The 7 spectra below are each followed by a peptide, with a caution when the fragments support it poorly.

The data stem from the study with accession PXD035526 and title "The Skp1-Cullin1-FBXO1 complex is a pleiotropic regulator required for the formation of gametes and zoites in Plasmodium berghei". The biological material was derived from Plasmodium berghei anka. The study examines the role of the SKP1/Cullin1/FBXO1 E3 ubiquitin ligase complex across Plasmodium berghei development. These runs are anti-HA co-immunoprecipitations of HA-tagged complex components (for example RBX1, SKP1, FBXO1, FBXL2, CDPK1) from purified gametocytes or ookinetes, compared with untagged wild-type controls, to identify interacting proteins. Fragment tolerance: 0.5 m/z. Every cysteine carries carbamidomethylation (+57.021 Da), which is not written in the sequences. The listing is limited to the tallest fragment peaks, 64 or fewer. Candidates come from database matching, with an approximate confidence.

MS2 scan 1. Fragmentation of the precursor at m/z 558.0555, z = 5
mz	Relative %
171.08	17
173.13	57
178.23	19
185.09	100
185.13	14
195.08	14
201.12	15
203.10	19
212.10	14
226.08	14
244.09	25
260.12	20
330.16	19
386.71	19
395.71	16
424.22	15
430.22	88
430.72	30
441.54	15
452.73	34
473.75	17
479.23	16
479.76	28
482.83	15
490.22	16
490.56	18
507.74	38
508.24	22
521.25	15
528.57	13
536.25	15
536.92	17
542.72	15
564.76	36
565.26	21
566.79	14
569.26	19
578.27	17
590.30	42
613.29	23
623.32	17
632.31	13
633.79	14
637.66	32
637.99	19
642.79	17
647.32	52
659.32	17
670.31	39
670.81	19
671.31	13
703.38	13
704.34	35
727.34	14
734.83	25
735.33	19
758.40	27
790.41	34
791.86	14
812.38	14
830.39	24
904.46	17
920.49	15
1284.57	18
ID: no confident match
Measured neutral mass: 2785.241 Da

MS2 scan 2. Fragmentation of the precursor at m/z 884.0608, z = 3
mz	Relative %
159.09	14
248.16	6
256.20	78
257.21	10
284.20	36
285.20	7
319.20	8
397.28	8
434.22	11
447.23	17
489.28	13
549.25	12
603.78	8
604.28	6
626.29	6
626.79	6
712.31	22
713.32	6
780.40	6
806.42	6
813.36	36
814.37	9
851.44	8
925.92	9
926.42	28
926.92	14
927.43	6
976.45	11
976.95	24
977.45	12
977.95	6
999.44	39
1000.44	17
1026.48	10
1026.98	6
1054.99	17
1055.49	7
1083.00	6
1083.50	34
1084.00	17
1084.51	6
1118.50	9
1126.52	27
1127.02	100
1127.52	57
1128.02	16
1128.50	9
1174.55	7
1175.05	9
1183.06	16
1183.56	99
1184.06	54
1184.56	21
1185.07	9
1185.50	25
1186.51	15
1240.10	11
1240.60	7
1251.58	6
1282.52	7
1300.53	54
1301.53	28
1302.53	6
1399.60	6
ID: none found
Measured neutral mass: 2649.161 Da

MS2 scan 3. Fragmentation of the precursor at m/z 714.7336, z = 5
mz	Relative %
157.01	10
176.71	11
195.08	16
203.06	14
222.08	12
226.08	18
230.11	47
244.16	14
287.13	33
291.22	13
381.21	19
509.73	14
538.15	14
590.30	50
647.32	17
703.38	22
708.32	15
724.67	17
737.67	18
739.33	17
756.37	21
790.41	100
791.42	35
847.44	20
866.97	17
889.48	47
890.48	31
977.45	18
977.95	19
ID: unidentified
Measured neutral mass: 3568.632 Da

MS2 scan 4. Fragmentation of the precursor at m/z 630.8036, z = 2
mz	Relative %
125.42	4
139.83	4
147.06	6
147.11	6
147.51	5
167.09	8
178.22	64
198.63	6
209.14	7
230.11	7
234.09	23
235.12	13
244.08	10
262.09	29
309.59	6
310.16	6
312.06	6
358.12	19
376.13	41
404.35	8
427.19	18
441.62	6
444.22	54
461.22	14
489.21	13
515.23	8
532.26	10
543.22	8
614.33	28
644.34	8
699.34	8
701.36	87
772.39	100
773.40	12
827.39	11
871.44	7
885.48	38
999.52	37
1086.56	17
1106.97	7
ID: YINKTNAQT(+79.97)K, leaning; or YINKT(+79.97)NAQTK, doubtful
These differ only in where the modification sits.
Measured neutral mass: 1259.593 Da
Ion assignments, taking the likeliest candidate: y1 at 147.06, y2-H3PO4 at 230.11, y2-H2O at 310.16, y3-H3PO4 at 358.12, y8-H3PO4++ at 444.22, y5-H3PO4 at 543.22, y6-H3PO4 at 644.34, y7-H3PO4 at 772.39, y7-H3PO4 M+1 at 773.40, y9-H3PO4 at 999.52, a9 at 1086.56

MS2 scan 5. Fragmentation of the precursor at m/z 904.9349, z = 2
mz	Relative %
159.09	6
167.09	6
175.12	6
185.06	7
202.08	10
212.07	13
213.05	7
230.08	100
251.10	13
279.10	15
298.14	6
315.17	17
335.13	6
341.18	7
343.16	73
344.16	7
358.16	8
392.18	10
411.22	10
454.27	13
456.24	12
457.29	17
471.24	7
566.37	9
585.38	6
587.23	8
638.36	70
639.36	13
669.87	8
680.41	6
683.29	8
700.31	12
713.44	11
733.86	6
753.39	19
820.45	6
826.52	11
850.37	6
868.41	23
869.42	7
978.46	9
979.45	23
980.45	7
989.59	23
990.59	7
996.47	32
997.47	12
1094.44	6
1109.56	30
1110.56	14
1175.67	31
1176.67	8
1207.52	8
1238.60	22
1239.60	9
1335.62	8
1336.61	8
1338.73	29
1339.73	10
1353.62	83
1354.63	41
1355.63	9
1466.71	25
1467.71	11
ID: EDKLIVNPN(+0.98)Q(+0.98)TNIT(+79.97)K, tentative; or EDKLIVN(+0.98)PNQ(+0.98)TNIT(+79.97)K, doubtful
These differ only in where the modification sits.
Measured neutral mass: 1807.855 Da
Ion assignments, taking the likeliest candidate: y2-H3PO4 at 230.08, y3-H3PO4 at 343.16, y4-H3PO4 at 457.29, y5-H2O at 638.36, y5-H2O M+1 at 639.36, y12-H3PO4++ at 669.87, b6-H2O at 680.41, y13-H3PO4++ at 733.86, y8-H2O at 979.45, y9-NH3 at 1094.44, y12-H3PO4 at 1338.73, y12-H3PO4 M+1 at 1339.73, y13-H3PO4 at 1466.71, y13-H3PO4 M+1 at 1467.71

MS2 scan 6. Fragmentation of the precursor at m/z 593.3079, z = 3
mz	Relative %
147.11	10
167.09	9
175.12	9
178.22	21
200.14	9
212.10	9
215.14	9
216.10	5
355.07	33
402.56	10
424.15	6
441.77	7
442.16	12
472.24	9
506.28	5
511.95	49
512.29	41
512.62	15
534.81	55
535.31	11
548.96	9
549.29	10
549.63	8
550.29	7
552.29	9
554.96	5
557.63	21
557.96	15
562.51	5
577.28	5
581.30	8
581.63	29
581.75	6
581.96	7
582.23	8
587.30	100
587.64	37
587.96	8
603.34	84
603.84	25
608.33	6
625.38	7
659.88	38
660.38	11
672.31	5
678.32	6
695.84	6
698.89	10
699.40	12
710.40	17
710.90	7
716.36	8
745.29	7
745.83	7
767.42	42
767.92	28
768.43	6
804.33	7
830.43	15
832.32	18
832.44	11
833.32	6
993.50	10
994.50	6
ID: LEIS(+79.97)PIDYGHILSLK, doubtful; or LEISPIDY(+79.97)GHILSLK, doubtful; or AQDIEQLT(+79.97)LVDILAR, doubtful
Measured neutral mass: 1776.902 Da
Ion assignments, taking the likeliest candidate: y1 at 147.11, a2 at 215.14, b9++ at 534.81, precursor-H2O+++ at 587.30, b10++ at 603.34, b11++ at 659.88, y6 at 710.40, b13-H3PO4++ at 710.90, y7 at 767.42, b7-H2O at 830.43, b8-H2O at 993.50, b8-H2O M+1 at 994.50

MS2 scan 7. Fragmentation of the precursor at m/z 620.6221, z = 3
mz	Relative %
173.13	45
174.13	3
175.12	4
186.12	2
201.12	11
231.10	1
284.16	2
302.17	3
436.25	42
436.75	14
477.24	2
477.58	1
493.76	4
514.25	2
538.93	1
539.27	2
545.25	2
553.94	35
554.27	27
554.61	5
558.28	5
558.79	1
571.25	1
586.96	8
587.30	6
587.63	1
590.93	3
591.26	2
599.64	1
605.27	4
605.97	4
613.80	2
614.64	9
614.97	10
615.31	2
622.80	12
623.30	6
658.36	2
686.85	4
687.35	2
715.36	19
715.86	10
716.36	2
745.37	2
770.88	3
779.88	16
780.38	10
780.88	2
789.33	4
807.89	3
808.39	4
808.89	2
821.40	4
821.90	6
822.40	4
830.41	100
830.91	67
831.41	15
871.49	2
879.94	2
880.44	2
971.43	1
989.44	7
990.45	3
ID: TVDLN(+0.98)IPY(+79.97)SACELKR, tentative; or TVDLN(+0.98)IPYS(+79.97)ACELKR, doubtful
These differ only in where the modification sits.
Measured neutral mass: 1858.844 Da
Ion assignments, taking the likeliest candidate: a2 at 173.13, y1 at 175.12, b2 at 201.12, y8++ at 553.94, y14+++ at 586.96, precursor-H2O+++ at 614.97, y5-H2O at 687.35, y13-H2O++ at 821.40, y13++ at 830.41